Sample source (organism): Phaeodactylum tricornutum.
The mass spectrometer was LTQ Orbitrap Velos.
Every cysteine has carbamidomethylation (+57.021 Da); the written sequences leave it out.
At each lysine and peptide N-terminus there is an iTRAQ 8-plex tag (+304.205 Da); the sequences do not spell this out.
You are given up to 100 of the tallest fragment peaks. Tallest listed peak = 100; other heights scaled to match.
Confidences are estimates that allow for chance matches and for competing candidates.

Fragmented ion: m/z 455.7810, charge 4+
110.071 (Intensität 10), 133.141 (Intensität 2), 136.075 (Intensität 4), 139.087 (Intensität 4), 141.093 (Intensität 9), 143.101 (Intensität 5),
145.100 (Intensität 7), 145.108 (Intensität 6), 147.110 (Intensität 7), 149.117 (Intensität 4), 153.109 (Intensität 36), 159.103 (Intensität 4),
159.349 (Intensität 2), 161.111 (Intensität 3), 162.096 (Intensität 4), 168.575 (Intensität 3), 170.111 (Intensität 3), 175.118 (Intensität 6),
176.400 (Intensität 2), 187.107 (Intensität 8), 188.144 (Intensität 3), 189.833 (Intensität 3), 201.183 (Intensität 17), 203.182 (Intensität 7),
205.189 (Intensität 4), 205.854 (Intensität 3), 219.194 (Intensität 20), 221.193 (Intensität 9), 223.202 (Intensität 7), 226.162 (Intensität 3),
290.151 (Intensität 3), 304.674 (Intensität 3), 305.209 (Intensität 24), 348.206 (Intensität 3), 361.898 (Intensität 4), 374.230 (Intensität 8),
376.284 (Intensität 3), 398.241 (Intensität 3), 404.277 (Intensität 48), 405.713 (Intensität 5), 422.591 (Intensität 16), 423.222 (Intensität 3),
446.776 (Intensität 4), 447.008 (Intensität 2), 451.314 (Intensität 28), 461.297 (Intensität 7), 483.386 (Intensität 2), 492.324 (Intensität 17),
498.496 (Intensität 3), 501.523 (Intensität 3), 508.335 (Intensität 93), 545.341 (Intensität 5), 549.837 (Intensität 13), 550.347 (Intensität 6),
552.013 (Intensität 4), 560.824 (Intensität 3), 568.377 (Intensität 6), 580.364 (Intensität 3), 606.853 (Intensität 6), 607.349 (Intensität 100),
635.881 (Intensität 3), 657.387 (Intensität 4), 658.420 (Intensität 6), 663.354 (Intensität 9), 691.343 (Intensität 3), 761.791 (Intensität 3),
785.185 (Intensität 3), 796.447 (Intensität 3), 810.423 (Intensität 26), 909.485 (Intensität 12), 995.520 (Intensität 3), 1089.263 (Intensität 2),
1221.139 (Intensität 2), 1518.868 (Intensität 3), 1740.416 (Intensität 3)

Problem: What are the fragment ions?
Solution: 451.31 is y1, 226.16 is y1^2, 508.34 is y2, 404.28 is b1, 492.32 is b3^2, 549.84 is b4^2, 607.35 is b5^2, 376.28 is a1, 580.36 is internal FK, 663.35 is internal KDD, 810.42 is internal FKDD, 305.21 is whole tag, 550.35 is b4^2 13C

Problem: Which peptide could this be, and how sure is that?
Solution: VFKDDVGK, near certain, 99%

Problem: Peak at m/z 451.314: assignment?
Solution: The ion y1 accounts for m/z 451.314: the last residue (K), charge 1+.

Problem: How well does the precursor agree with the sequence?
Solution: Calculation gives m/z 455.7816, hence an error of -1.2 ppm.